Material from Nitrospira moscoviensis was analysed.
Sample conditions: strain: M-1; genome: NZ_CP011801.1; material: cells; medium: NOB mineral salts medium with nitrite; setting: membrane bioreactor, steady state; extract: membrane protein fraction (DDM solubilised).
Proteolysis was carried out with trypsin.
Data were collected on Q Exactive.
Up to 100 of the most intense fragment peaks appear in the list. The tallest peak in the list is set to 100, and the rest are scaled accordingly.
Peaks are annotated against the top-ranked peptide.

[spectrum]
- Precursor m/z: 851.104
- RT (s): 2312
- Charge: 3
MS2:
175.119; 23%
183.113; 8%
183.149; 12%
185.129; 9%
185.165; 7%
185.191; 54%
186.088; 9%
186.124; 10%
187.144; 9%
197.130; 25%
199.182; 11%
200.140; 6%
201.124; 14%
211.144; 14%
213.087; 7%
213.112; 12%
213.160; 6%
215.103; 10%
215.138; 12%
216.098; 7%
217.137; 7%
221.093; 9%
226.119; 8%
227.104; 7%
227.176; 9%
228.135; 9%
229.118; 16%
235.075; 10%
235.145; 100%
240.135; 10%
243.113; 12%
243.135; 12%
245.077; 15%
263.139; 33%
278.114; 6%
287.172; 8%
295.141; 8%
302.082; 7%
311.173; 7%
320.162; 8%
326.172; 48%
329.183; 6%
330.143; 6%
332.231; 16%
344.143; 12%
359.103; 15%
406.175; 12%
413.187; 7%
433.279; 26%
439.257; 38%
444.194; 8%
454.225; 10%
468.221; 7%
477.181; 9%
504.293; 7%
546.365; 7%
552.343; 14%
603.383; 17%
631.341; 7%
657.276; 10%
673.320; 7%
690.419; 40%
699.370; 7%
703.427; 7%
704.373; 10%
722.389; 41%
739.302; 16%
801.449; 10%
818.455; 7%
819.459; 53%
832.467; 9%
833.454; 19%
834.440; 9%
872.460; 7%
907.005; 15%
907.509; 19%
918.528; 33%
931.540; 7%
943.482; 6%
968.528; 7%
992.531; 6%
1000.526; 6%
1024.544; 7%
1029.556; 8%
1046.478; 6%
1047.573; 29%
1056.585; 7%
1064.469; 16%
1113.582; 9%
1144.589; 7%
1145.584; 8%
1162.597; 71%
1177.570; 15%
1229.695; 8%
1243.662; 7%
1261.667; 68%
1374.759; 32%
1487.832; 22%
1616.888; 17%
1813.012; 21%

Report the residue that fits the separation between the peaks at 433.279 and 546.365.
They sit 113.086 apart, and that matches leucine or isoleucine (L/I) (residue mass 113.084).

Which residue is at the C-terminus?
Lysine (K)

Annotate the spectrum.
[(332.23, "y3"), (433.28, "y4"), (546.37, "y5"), (603.38, "y6"), (690.42, "y7"), (819.46, "y8"), (918.53, "y9"), (1047.57, "y10"), (1162.60, "y11"), (1261.67, "y12"), (631.34, "y12 2+"), (1374.76, "y13"), (1487.83, "y14"), (1616.89, "y15"), (1813.01, "y17"), (907.01, "y17 2+"), (263.14, "b2"), (320.16, "b3"), (739.30, "b7"), (1064.47, "b10"), (1177.57, "b11"), (801.45, "y8-H2O"), (1029.56, "y10-H2O"), (1144.59, "y11-H2O"), (1145.58, "y11-NH3"), (1243.66, "y12-H2O"), (1046.48, "b10-H2O"), (235.15, "a2"), (185.17, "int IV-CO"), (186.09, "int GQ"), (186.12, "int GK"), (187.14, "int LT-CO"), (197.13, "int PV"), (199.18, "int LI-CO"), (201.12, "int VE-CO"), (213.16, "int IV"), (215.10, "int VD"), (215.14, "int LT"), (216.10, "int QS"), (221.09, "int YG"), (227.18, "int LI"), (229.12, "int VE"), (235.08, "int SM[Oxidation]"), (243.14, "int EL"), (245.08, "int DE"), (278.11, "int YGG"), (287.17, "int TGK"), (326.17, "int PVE"), (329.18, "int GLTG"), (330.14, "int GGQS"), (406.18, "int YGGQ"), (439.26, "int PVEL"), (552.34, "int PVELI"), (907.51, "y17 2+ 13C")]

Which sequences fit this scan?
VYGGQSM[Oxidation]PVELIVDEVESGLTGKK (high)

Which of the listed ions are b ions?
b2, b3, b7, b10 and b11.

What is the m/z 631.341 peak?
Peak m/z 631.341 -> y12 2+: the last 12 residues (VDEVESGLTGKK), charge 2+.

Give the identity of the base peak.
It is a2 at m/z 235.145: the first 2 residues (VY), charge 1+, minus CO.